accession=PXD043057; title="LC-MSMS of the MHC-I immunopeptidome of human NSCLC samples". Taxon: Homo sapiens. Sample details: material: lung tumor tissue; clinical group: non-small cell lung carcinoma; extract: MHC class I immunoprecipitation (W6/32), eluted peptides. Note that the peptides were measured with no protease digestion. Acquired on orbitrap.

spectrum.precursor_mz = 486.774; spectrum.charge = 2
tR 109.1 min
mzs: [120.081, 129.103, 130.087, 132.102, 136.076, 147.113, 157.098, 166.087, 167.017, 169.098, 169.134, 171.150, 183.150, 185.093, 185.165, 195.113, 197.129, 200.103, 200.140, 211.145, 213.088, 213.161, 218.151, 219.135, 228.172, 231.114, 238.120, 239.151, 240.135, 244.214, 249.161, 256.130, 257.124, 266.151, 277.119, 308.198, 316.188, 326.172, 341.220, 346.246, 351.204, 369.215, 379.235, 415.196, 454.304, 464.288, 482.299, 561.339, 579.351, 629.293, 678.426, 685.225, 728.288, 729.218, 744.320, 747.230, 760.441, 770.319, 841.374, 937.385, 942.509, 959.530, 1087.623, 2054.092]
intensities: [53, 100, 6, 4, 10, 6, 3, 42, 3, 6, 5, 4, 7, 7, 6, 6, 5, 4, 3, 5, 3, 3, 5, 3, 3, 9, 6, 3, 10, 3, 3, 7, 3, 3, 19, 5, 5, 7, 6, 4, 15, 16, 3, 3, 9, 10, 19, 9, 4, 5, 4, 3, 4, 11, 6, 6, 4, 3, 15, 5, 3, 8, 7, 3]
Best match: IPASLPVEF (prob. 99%)
Modifications: none
Calculated monoisotopic mass: 971.5328 Da
Intensity explained: 42%
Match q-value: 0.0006
Observed mass: 971.533 Da
Residues the ladder does not order: I1-P2, A3-S4
Assignments:
mz,ion
166.09,y1 +F
211.15,b2 +IP
369.22,b4 +AS
482.30,b5 +L
579.35,b6 +P
678.43,b7 +V
277.12,y2-H2O
351.20,b4-H2O
464.29,b5-H2O
561.34,b6-H2O
183.15,a2
341.22,a4
454.30,a5
238.12,internal PAS-H2O
256.13,internal PAS
326.17,internal PVE
120.08,immonium F